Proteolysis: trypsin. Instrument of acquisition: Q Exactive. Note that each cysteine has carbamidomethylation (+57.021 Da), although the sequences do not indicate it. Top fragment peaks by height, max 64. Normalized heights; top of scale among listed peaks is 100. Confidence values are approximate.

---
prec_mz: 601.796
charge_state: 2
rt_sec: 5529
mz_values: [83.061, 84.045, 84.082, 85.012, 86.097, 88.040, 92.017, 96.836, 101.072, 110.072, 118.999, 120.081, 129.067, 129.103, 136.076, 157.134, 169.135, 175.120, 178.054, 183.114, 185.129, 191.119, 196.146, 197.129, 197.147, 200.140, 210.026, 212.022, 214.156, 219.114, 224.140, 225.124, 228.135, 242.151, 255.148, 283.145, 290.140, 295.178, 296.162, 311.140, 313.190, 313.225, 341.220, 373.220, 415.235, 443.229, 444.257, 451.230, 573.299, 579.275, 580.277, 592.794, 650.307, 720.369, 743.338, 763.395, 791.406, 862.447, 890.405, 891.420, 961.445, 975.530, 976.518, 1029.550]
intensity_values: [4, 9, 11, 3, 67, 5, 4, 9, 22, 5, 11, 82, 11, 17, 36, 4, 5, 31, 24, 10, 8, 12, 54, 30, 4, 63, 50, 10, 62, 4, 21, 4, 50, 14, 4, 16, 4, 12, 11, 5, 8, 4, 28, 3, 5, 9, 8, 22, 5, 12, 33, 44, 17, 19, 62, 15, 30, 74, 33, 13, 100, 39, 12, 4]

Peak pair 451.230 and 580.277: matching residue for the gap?
Gap: 129.047 | Match: glutamate (E) | Residue mass: 129.043

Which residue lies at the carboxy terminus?
R, that is, arginine.

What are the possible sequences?
#1 QIAFYEFER, firm

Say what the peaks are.
y1 (175.120); y3 (451.230); y4 (580.277); y5 (743.338); y6 (890.405); y7 (961.445); b2 (242.151); b3 (313.190); b2-H2O (224.140); b2-NH3 (225.124); b3-H2O (295.178); b3-NH3 (296.162); b4-NH3 (443.229); a1 (101.072); a2 (214.156); precursor-H2O++ (592.794); int(IA-CO) (157.134); int(IA) (185.129); int(AF-CO) (191.119); int(AF) (219.114); int(FY-CO) (283.145); int(FY) (311.140); immonium E-H2O (84.045); immonium L/I (86.097); immonium F (120.081); immonium Y (136.076)

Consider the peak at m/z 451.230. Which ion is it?
The ion at m/z 451.230 is y3, corresponding to the last 3 residues (FER), charge 1+.